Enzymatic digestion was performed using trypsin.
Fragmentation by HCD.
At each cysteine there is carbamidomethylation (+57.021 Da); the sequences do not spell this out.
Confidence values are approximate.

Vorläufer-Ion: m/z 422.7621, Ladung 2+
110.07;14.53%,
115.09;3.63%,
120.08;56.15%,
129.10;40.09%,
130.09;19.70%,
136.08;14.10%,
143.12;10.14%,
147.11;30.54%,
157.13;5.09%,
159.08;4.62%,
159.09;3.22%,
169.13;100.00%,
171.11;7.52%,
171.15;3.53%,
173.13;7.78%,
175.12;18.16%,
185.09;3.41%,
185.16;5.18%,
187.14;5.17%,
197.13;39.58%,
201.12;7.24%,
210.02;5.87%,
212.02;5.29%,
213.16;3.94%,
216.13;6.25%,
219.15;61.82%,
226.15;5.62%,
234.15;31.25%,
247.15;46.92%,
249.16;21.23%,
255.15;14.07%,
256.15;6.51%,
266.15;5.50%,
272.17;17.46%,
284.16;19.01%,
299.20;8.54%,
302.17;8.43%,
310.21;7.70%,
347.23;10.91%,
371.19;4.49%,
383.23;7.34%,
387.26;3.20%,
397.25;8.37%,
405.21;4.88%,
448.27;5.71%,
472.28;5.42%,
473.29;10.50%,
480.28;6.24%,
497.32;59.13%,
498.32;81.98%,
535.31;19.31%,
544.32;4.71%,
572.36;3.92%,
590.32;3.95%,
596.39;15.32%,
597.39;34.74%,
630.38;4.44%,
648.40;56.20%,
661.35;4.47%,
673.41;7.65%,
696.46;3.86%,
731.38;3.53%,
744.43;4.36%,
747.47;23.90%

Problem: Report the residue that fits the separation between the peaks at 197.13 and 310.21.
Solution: A difference of 113.08 is observed; it matches leucine or isoleucine (L/I), residue mass 113.08.

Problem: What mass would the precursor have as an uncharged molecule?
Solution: 843.510 Da; that is (m/z − 1.00728) times 2.

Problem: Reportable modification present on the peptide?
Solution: No, none.

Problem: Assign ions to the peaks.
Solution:
y1-H2O: 129.10
y1-NH3: 130.09
y1: 147.11
a2: 169.13
b2: 197.13
y2-H2O: 216.13
y2: 234.15
int(LST-H2O): 284.16
int(LST): 302.17
b3: 310.21
y3: 347.23
b4: 397.25
b5-H2O: 480.28
y5: 535.31
y6: 648.40
y7: 747.47

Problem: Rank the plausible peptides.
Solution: PVLSTISK
Match confidence: 99%

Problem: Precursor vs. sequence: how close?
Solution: Expected m/z 422.7606; deviation +3.6 ppm.

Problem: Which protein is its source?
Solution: Gamma-aminobutyric acid receptor subunit alpha-2 (Gabra2, P26048, Mus musculus), residues 382 to 389 (not unique: other genes encoding it, 2).